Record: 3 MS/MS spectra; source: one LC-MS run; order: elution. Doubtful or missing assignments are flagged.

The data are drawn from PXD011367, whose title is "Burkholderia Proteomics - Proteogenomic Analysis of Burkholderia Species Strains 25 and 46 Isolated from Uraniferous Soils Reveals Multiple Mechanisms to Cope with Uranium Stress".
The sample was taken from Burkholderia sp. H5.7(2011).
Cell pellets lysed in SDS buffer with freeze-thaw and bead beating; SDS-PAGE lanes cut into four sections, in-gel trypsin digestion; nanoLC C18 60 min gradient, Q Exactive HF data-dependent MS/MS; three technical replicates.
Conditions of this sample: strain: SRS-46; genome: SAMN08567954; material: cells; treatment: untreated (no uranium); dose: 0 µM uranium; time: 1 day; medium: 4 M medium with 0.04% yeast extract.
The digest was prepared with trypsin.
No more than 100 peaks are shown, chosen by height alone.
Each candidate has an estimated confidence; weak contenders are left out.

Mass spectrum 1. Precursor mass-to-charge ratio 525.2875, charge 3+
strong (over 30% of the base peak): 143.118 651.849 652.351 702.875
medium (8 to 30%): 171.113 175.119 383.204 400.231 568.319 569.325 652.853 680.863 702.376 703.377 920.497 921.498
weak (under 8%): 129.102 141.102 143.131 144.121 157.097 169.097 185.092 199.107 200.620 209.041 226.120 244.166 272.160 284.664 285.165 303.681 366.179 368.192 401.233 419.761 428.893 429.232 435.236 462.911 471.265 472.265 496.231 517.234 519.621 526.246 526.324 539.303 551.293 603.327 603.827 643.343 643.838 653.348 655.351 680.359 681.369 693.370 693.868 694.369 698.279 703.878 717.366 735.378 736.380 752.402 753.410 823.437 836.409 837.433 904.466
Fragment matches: 141.10 -> internal-PA-CO, 143.12 -> a2, 144.12 -> a2 iso1, 157.10 -> internal-PS-CO, 169.10 -> internal-PA, 171.11 -> b2, 175.12 -> y1, 185.09 -> internal-PS, 199.11 -> internal-TP, 200.62 -> y3^2, 226.12 -> internal-PQ, 244.17 -> a3, 272.16 -> b3, 284.66 -> y5^2, 285.17 -> y2-H2O, 368.19 -> y7-NH3^2, 383.20 -> y3-NH3, 400.23 -> y3, 401.23 -> y3 iso1, 471.27 -> y4, 472.27 -> y4 iso1, 519.62 -> precursor-NH3^3, 551.29 -> y5-NH3, 568.32 -> y5, 569.33 -> y5 iso1, 603.33 -> y11^2, 603.83 -> y11^2 iso1, 643.34 -> y12-NH3^2, 651.85 -> y12^2, 655.35 -> y6, 693.37 -> y13-H2O^2, 693.87 -> y13-NH3^2, 694.37 -> y13-NH3^2 iso1, 702.38 -> y13^2, 735.38 -> y7-NH3, 736.38 -> y7-NH3 iso1, 752.40 -> y7, 753.41 -> y7 iso1, 823.44 -> y8, 920.50 -> y9, 921.50 -> y9 iso1
Candidate peptides:
- GITPERPAPSPAPQR | 99%
Modified residues: none
Precursor error: +2.2 ppm

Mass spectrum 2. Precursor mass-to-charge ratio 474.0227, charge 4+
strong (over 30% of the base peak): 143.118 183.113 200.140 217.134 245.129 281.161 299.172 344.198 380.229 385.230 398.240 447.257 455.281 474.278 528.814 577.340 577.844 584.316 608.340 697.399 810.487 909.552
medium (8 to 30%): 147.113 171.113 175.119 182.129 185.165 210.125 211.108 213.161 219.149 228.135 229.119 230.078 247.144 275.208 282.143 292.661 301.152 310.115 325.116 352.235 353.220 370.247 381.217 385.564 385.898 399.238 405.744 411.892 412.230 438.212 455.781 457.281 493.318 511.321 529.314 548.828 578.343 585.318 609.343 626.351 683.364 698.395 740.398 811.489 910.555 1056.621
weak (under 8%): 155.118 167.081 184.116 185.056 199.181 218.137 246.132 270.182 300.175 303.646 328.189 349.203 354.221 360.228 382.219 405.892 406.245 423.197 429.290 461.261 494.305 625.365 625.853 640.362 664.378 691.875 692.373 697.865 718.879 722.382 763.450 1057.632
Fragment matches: 143.12 -> internal-VA-CO, 147.11 -> y1, 171.11 -> internal-VA, 185.17 -> internal-VL-CO, 200.14 -> a2, 210.13 -> b2-H2O, 211.11 -> b2-NH3, 213.16 -> internal-VL, 217.13 -> internal-PF-CO, 218.14 -> internal-PF-CO iso1, 219.15 -> internal-FV-CO, 228.14 -> b2, 229.12 -> internal-LD, 230.08 -> internal-DN, 245.13 -> internal-PF, 246.13 -> internal-PF iso1, 247.14 -> internal-FV, 270.18 -> internal-VAV, 275.21 -> y2, 281.16 -> b3-H2O, 282.14 -> b3-NH3, 292.66 -> y4^2, 299.17 -> b3, 300.18 -> b3 iso1, 301.15 -> internal-D[+57.0215]K, 310.12 -> internal-HD[+57.0215], 328.19 -> internal-VLD, 344.20 -> internal-PFV, 349.20 -> y5^2, 360.23 -> internal-FVL, 370.25 -> a4, 380.23 -> b4-H2O, 381.22 -> b4-NH3, 382.22 -> b4-NH3 iso1, 385.23 -> y9^3, 385.56 -> y9^3 iso1, 385.90 -> y9^3 iso2, 398.24 -> b4, 405.74 -> y6^2, 406.25 -> y6^2 iso1, 423.20 -> internal-LHD[+57.0215], 438.21 -> internal-HD[+57.0215]K, 447.26 -> y3, 455.28 -> y7^2, 455.78 -> y7^2 iso1, 457.28 -> internal-PFVL, 493.32 -> b5-H2O, 511.32 -> b5, 528.81 -> y8^2, 529.31 -> y8^2 iso1, 577.34 -> y9^2, 577.84 -> y9^2 iso1, 578.34 -> y9^2 iso2, 584.32 -> y4, 585.32 -> y4 iso1, 608.34 -> b6-H2O, 609.34 -> b6-H2O iso1, 625.85 -> y10-NH3^2, 626.35 -> b6, 683.36 -> y11-NH3^2, 691.88 -> y11^2, 692.37 -> y11^2 iso1, 697.40 -> y5, 722.38 -> b7-H2O, 740.40 -> b7, 810.49 -> y6, 811.49 -> y6 iso1, 909.55 -> y7, 910.56 -> y7 iso1, 1056.62 -> y8, 1057.63 -> y8 iso1
Candidate peptides:
- QVAVLDNPFVLLHD[+57.0215]KK | 85%
- QVAVLDNPFVLLH[+57.0215]DKK | 5%
Modified residues: carbamidomethylation on D14
Precursor error: +5.1 ppm

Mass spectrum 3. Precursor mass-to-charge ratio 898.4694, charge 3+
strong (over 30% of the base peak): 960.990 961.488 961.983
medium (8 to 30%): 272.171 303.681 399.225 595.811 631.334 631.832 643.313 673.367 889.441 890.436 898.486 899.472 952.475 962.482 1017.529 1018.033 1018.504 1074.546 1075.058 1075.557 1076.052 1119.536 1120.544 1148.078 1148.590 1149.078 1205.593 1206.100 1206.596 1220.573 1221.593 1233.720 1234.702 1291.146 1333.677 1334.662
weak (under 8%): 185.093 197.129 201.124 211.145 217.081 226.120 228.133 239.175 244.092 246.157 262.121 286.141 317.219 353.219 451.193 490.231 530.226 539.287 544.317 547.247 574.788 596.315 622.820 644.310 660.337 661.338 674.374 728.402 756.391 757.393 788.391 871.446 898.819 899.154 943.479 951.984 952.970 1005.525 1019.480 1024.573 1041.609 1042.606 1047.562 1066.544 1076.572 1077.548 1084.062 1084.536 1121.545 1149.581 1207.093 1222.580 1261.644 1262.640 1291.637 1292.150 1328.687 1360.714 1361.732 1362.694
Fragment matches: nothing assigned
Candidate peptides: unidentified